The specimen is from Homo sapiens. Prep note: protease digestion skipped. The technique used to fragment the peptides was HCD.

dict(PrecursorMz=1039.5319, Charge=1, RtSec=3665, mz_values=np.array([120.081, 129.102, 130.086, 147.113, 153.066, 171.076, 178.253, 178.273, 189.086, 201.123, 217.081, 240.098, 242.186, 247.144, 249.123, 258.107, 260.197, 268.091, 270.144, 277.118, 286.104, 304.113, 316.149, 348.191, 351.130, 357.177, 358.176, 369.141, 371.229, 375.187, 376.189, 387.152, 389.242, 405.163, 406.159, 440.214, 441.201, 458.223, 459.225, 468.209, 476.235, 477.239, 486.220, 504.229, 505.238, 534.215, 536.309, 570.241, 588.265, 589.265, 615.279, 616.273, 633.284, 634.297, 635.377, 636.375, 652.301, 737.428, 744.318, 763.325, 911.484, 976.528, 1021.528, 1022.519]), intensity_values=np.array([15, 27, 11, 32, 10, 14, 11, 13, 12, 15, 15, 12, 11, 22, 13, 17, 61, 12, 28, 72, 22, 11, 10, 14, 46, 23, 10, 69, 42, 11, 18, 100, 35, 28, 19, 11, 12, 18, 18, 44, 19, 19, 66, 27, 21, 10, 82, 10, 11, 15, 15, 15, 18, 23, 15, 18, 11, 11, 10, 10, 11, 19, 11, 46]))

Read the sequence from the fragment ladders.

The precursor has m/z 1039.5319 and charge 1+, which gives a neutral mass of 1038.525 Da.

y ions: C-terminus first, starting mass water plus a proton (19.018):
y1 147.113: +128.095 = K
y2 260.197: +113.084 = L/I
y3 389.242: +129.045 = E
y4 536.309: +147.067 = F
y5 635.377: +99.068 = V
Interval from the last y ion to the full peptide (MH+): 404.15 = residues not identified by this step

The b-ion series, read from the N-terminus, with a start of 1.007 (one proton):
b2 217.081: +216.074 = possibly C + L/I, or D + T, or E + S (order not shown)
b3 304.113: +87.032 = S
b4 405.163: +101.050 = T
b5 504.229: +99.066 = V

These singly charged ions give only part of the sequence: [216.074]STVFELK. Read L as L or I.

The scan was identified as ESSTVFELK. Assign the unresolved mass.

The gap of 216.074 is ES, calculated 216.075.
Calculated mass 1038.523 Da; observed 1038.525 Da.

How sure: almost certain, 99%
Fragment matches: b4-H2O = 387.152, y4 = 536.309, b5-H2O = 486.220, y2 = 260.197, p-NH3 = 1022.519, y3-H2O = 371.229, y3 = 389.242, y1 = 147.113, b4 = 405.163, y1-H2O = 129.102, b5 = 504.229, internal TVFE = 477.239, a5 = 476.235, internal VFE = 376.189, b6-H2O = 633.284, b2 = 217.081, y5 = 635.377, F immonium = 120.081, internal TVF = 348.191, a2 = 189.086, internal SSTV = 375.187, b3 = 304.113, p-H2O = 1021.528, y2-H2O = 242.186, internal VFE-H2O = 358.176